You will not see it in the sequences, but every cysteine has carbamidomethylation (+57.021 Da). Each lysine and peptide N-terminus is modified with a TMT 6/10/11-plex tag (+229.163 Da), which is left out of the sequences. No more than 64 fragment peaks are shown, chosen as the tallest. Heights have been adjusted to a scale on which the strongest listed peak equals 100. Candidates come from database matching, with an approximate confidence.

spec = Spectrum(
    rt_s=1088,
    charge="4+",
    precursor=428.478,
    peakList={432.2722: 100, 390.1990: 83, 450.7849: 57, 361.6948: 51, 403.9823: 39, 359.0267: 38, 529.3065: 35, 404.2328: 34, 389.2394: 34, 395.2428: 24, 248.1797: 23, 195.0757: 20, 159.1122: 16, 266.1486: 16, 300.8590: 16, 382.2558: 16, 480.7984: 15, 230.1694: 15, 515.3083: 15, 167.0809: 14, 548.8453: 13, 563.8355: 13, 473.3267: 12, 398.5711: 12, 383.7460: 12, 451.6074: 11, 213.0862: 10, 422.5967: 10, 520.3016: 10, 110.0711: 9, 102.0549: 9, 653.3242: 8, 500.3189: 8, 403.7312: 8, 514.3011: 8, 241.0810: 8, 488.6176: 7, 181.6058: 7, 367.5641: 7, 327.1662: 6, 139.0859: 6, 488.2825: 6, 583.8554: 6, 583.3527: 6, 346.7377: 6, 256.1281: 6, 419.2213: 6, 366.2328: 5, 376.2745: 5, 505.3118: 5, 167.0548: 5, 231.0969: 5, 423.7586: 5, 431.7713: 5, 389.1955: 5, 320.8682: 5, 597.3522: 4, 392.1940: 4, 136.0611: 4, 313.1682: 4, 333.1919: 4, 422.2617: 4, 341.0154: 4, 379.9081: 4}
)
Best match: CPPS(+79.97)PPHRPK
Estimated probability: 0.99
Runners-up: -
Modifications: phosphorylation on S4; Formula: C67[13C]8H122N19[15N]2O20PS; Explained intensity: 38%; Bond coverage: 6 of 9; Protein: KH homology domain-containing protein 4 (khdc4, Q6NZ18); Residues: 543-552; Taxon: Danio rerio; Measured neutral mass: 1709.883 Da; Order not fixed by the main ion series: P2-S4, H7-R8
What each peak is:
110.0711 imm(H)
230.1694 whole tag
320.8682 y6³⁺
376.2745 y1
383.7460 y4²⁺
390.1990 b1
403.9823 parent-H3PO4⁴⁺
404.2328 parent-H3PO4⁴⁺ M+1
423.7586 y5-NH3²⁺
432.2722 y5²⁺
473.3267 y2
480.7984 y6²⁺
515.3083 y7-H3PO4²⁺
563.8355 y8-H3PO4²⁺
653.3242 b4-H3PO4

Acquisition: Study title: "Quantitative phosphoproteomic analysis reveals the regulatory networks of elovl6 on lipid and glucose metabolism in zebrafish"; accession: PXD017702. Sample from Danio rerio. Experimental condition: material: liver; extract: IMAC phosphopeptide enrichment; tmt mix: wild type and elovl6 knockout livers. Enzyme: trypsin. Setup: Q Exactive Plus, HCD.